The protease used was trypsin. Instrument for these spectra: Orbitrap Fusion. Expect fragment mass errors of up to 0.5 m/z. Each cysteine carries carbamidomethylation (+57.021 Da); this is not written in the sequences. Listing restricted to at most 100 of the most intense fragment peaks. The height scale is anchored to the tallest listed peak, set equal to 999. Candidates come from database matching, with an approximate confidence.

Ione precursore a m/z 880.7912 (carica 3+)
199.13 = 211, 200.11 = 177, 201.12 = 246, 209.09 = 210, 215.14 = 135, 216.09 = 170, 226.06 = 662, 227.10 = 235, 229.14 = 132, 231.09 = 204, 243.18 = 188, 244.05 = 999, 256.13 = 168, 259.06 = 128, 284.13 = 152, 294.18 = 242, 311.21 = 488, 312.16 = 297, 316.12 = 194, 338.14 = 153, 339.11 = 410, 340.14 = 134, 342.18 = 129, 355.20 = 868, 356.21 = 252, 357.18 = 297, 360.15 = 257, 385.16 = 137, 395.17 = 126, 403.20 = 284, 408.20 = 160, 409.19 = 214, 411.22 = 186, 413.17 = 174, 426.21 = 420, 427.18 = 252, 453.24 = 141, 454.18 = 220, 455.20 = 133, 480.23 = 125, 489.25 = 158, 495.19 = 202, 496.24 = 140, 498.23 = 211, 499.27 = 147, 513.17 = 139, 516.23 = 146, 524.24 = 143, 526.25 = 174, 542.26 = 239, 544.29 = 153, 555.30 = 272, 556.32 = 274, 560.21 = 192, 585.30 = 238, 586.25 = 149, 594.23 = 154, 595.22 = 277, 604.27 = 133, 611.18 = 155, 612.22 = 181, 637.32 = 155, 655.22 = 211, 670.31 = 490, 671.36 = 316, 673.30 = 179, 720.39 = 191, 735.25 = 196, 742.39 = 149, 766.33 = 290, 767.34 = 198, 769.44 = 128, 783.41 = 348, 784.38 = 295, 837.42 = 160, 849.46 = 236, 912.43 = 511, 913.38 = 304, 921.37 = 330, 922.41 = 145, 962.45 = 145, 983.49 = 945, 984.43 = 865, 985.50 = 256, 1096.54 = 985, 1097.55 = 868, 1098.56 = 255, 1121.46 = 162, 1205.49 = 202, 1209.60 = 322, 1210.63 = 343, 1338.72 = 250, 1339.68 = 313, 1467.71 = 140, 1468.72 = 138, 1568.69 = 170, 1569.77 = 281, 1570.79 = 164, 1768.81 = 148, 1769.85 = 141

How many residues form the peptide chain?
24 residues long.

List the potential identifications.
ENISSVEISLTEEIIAEIDTVHAK [confident]

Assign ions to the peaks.
355.20 y3, 454.18 y4, 555.30 y5, 670.31 y6, 783.41 y7, 912.43 y8, 983.49 y9, 1096.54 y10, 1209.60 y11, 1338.72 y12, 1467.71 y13, 1568.69 y14, 1768.81 y16, 244.05 b2, 357.18 b3, 201.12 y2-NH3, 338.14 y3-NH3, 766.33 y7-NH3, 226.06 b2-H2O, 339.11 b3-H2O, 426.21 b4-H2O, 513.17 b5-H2O, 612.22 b6-H2O, 216.09 a2, 356.21 y3 iso1, 913.38 y8 iso1, 1097.55 y10 iso1, 1468.72 y13 iso1, 1769.85 y16 iso1